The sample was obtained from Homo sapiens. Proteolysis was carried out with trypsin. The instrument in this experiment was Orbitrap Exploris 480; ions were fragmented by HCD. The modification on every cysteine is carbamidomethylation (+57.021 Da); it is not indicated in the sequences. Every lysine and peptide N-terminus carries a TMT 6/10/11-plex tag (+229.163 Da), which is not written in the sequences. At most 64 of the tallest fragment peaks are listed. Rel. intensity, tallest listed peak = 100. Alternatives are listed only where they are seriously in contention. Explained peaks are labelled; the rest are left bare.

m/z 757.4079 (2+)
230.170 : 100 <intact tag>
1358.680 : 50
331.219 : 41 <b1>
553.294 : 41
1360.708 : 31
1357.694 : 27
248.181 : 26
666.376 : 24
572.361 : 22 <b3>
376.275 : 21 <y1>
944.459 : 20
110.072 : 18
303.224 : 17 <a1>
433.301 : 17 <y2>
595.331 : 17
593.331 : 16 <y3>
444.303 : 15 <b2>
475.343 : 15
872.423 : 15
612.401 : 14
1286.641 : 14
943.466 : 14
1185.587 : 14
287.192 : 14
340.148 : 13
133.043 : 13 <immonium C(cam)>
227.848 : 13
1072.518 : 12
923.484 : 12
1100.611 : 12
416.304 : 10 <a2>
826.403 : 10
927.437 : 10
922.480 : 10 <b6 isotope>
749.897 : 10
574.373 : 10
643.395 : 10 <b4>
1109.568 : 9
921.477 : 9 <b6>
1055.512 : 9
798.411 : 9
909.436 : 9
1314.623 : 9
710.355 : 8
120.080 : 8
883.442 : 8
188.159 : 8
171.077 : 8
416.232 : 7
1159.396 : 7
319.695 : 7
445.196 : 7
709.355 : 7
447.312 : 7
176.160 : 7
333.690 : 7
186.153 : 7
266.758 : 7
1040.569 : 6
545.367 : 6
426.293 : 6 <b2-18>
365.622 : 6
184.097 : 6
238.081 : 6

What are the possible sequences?
TIQAYDCGK
Assignment confidence: 99%
Lower-ranked matches: none

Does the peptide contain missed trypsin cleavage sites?
The peptide contains none.